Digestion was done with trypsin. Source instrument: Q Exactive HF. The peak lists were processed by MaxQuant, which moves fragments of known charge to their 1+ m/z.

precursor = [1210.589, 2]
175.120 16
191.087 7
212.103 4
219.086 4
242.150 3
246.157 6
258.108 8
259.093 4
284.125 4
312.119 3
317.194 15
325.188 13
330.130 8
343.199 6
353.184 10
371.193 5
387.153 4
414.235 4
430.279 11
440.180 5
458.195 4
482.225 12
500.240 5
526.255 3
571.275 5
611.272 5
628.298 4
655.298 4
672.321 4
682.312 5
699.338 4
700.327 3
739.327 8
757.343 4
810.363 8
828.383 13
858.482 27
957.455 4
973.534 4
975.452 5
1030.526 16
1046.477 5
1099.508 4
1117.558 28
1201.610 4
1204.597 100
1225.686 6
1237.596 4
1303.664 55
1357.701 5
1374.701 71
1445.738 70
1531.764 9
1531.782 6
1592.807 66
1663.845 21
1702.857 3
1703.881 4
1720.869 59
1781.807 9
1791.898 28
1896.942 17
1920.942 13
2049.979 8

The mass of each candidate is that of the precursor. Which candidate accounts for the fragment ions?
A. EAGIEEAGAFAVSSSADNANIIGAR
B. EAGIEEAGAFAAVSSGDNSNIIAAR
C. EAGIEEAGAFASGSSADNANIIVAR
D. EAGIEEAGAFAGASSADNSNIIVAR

Pick B, EAGIEEAGAFAAVSSGDNSNIIAAR.

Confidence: 99%
Ions assigned: 1204.597 y12; 1374.701 y14; 1445.738 y15; 1592.807 y16; 1720.869 y18; 1303.664 y13; 1791.898 y19; 1117.558 y11; 858.482 y8; 1663.845 y17; 1030.526 y10; 175.120 y1; 317.194 y3; 828.383 b9; 1920.942 y20; 482.225 b5-H2O; 430.279 y4; 353.184 b4-H2O; 810.363 b9-H2O; 258.108 b3; 2049.979 y21; 330.130 int(EEA); 739.327 b8-H2O; 343.199 a4; 246.157 y2; 500.240 b5; 611.272 b6-H2O; 975.452 b10; 682.312 b7-H2O; 371.193 b4; 1046.477 b11; 757.343 b8; 1099.508 b12-H2O; 672.321 a7; 259.093 int(EE); 387.153 int(EEAG); 1702.857 y18-H2O; 700.327 b7; 312.119 int(EEA-H2O); 242.150 int(AGI)